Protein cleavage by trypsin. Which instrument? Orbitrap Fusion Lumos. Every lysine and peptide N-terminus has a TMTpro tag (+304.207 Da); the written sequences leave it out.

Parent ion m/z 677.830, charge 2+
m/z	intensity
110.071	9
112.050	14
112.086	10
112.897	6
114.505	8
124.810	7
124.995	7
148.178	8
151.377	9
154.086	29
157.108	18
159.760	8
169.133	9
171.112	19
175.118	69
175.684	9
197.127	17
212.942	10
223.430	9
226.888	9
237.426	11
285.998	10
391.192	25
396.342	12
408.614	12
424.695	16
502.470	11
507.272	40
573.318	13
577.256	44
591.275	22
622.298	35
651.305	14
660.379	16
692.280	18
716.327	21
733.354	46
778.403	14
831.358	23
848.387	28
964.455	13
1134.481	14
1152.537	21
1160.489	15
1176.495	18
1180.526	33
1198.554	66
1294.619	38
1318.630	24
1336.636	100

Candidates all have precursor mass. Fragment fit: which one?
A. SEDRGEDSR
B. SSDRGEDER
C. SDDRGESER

Which one? C, SDDRGESER. b and y ions matched to peaks: 2 for A, 2 for B and 11 for C.

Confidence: 0.95
Assigned peaks: 112.086 [R-NH3 immonium]; 157.108 [y1-H2O]; 175.118 [y1]; 391.192 [y3]; 424.695 [y7++]; 507.272 [b2]; 577.256 [y5]; 622.298 [b3]; 716.327 [y6-NH3]; 733.354 [y6]; 778.403 [b4]; 831.358 [y7-NH3]; 848.387 [y7]; 964.455 [b6]; 1152.537 [a8]; 1180.526 [b8]